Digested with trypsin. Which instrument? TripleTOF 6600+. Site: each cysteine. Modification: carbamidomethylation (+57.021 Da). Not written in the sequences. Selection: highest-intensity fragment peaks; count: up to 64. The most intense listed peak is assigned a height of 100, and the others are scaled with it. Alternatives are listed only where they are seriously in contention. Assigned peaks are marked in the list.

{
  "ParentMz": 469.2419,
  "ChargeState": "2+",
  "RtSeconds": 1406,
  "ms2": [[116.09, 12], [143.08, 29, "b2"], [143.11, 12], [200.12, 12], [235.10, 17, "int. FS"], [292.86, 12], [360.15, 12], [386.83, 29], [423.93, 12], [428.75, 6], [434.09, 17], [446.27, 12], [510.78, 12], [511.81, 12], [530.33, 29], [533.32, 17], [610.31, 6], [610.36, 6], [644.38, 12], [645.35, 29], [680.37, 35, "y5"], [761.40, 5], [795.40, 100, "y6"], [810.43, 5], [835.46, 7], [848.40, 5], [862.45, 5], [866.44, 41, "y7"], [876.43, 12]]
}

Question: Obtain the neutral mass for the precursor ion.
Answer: 936.469 Da, i.e. (m/z − 1.00728) × 2.

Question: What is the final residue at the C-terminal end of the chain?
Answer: Lysine, K.

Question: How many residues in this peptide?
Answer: 8 residues in total.

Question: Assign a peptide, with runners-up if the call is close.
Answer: AADFSWIK
Confidence: firm
Other possibilities: -

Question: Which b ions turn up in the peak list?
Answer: b2.

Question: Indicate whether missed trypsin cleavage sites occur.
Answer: No missed cleavages.

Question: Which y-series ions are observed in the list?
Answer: y5, y6 and y7.